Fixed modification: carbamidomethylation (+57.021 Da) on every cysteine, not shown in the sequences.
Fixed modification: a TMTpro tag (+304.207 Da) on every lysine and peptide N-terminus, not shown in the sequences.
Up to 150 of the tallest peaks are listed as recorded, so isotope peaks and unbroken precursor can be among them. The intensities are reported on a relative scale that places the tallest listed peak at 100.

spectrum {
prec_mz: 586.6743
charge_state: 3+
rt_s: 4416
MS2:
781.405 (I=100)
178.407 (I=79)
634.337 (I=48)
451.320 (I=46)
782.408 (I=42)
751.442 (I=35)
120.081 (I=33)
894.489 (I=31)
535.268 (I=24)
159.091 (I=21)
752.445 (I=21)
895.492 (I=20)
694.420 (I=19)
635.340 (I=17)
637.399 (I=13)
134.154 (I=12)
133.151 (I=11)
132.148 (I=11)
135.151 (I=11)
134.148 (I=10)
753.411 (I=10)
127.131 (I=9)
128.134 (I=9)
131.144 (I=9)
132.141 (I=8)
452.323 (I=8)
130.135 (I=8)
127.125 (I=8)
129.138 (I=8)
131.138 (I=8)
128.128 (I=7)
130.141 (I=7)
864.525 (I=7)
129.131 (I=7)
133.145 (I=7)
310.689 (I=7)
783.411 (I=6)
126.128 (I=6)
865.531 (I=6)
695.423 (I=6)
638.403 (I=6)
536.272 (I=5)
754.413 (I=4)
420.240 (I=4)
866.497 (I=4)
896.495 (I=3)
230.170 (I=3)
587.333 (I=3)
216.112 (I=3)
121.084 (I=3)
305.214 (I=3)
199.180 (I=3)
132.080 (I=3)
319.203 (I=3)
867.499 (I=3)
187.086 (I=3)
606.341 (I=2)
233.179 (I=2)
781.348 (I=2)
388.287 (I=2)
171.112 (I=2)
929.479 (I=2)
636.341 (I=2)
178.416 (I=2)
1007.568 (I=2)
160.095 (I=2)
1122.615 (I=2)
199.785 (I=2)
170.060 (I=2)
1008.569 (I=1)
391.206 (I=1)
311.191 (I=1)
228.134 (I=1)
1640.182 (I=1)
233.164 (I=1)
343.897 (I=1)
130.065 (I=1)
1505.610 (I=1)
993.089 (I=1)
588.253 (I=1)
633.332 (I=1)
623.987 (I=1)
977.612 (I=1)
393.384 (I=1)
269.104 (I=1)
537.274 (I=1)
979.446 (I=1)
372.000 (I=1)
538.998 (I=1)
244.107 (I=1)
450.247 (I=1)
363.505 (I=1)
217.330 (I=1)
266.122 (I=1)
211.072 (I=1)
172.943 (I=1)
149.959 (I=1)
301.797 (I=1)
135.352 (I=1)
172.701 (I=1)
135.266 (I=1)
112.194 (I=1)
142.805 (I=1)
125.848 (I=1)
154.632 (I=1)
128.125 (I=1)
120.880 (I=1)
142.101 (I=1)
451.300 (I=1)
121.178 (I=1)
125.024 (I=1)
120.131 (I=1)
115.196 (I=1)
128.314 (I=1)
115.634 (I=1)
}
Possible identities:
#1 DDVFIIGGWK, 99%
Molecular formula: C71[13C]14H130N14[15N]4O21 | Share of listed intensity explained: 83% | Backbone bonds with an ion: 9 of 9 | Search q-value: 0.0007 | From protein: Kelch-like protein 11 (KLHL11, Q9NVR0) | Location: 609-618 | Organism: Homo sapiens | Observed mass: 1757.001 Da
Peak labels: 451.320 y1; 637.399 y2; 319.203 y2++; 694.420 y3; 751.442 y4; 864.525 y5; 977.612 y6; 420.240 b1; 535.268 b2; 634.337 b3; 781.405 b4; 894.489 b5; 1007.568 b6; 310.689 y2-NH3++; 606.341 a3; 753.411 a4; 866.497 a5; 171.112 int. IG; 216.112 int. GW-CO; 228.134 int. IGG; 244.107 int. GW; 120.081 immonium F; 159.091 immonium W; 305.214 whole tag; 126.128 tag reporter; 127.125 tag reporter; 127.131 tag reporter; 128.125 tag reporter; 128.128 tag reporter; 128.134 tag reporter; 129.131 tag reporter; 129.138 tag reporter; 130.135 tag reporter; 130.141 tag reporter; 131.138 tag reporter; 131.144 tag reporter; 132.141 tag reporter; 132.148 tag reporter; 133.145 tag reporter; 133.151 tag reporter; 134.148 tag reporter; 134.154 tag reporter; 135.151 tag reporter; 121.084 immonium F isotope; 160.095 immonium W isotope; 311.191 y2-NH3++ isotope; 452.323 y1 isotope; 536.272 b2 isotope; 537.274 b2 2nd isotope; 635.340 b3 isotope; 636.341 b3 2nd isotope; 638.403 y2 isotope; 695.423 y3 isotope; 752.445 y4 isotope; 754.413 a4 isotope; 782.408 b4 isotope; 783.411 b4 2nd isotope; 865.531 y5 isotope; 867.499 a5 isotope; 895.492 b5 isotope; 896.495 b5 2nd isotope; 1008.569 b6 isotope

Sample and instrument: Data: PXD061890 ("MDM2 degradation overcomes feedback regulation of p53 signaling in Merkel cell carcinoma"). The biological source of the sample is Homo sapiens. Digested with trypsin. The measurements used Orbitrap Fusion Lumos as the mass spectrometer and HCD for fragmentation.